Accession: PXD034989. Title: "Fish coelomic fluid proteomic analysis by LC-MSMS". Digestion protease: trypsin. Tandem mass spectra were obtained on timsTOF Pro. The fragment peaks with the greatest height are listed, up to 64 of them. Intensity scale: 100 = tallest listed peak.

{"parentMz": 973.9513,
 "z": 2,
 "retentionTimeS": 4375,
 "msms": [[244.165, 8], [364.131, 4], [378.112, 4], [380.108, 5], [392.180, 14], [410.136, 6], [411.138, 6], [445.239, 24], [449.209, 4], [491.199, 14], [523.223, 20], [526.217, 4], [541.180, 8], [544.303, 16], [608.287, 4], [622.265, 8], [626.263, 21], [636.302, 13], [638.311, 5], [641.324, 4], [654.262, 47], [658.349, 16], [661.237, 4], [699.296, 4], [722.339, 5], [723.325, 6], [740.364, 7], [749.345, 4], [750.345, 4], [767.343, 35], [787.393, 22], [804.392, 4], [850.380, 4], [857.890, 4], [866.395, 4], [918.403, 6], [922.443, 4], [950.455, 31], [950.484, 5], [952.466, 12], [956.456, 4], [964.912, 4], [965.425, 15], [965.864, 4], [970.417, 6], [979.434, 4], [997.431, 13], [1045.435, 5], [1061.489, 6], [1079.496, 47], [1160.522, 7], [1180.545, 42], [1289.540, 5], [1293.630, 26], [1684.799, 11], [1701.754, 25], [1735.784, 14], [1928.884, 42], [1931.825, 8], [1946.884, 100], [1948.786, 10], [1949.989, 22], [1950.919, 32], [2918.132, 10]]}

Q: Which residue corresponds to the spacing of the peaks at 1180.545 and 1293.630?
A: For a gap of 113.085, the match is leucine or isoleucine (L/I), with residue mass 113.084.

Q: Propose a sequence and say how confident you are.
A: IMMDYLTEYENVNSPK (0.99)

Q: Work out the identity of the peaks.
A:
- y(2), 244.17
- y(4), 445.24
- y(5), 544.30
- y(6), 658.35
- y(7), 787.39
- y(8), 950.46
- y(9), 1079.50
- y(10), 1180.55
- y(11), 1293.63
- b(4), 491.20
- b(5), 654.26
- b(6), 767.34
- b(8), 997.43
- b(10), 1289.54
- y(6)-NH3, 641.32
- y(9)-H2O, 1061.49
- y(11)-H2O^2, 638.31
- b(7)-H2O, 850.38
- a(5), 626.26
- precursor-NH3^2, 965.43
- precursor, 1946.88
- MMD internal, 378.11
- DYL internal, 392.18
- MDY internal, 410.14
- MDYL internal, 523.22
- MMDY internal, 541.18

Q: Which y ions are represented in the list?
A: y2, y4, y5, y6, y7, y8, y9, y10 and y11.

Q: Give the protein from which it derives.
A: A-agglutinin anchorage subunit-like (LOC109098629, A0A9R0B615, Cyprinus carpio), residues 206 to 221.